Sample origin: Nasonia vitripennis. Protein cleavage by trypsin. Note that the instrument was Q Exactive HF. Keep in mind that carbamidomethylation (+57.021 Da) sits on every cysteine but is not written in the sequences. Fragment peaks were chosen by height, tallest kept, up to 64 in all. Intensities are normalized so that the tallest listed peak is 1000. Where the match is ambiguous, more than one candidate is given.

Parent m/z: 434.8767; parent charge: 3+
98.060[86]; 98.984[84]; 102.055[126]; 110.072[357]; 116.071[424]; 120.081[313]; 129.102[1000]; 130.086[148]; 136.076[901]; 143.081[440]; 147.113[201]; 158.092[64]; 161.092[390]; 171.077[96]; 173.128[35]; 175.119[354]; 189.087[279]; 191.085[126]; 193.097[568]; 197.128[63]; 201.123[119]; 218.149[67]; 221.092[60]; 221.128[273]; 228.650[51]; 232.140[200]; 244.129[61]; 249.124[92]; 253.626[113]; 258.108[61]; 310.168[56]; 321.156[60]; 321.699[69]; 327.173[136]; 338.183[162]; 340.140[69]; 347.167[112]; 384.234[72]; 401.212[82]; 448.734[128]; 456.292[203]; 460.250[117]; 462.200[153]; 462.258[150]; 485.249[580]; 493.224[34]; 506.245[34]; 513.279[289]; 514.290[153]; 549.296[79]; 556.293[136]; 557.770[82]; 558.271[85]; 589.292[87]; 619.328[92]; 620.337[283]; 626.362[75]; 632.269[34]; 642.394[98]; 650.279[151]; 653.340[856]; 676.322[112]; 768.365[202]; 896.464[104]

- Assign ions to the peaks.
  y1 175.12; y2 338.18; y3 485.25; y4 556.29; y5 653.34; y5²⁺ 327.17; y6 768.37; y7 896.46; y7²⁺ 448.73; y9²⁺ 557.77; b2 189.09; b6 650.28; y1-NH3 158.09; y2-NH3 321.16; b2-H2O 171.08; b3-H2O 258.11; b6-H2O 632.27; a2 161.09; internal KD 244.13; internal SMKD 462.20; immonium F 120.08; immonium Y 136.08; y9²⁺ 13C 558.27

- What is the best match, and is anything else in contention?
  STSMKDPAFYR
Confidence: almost certain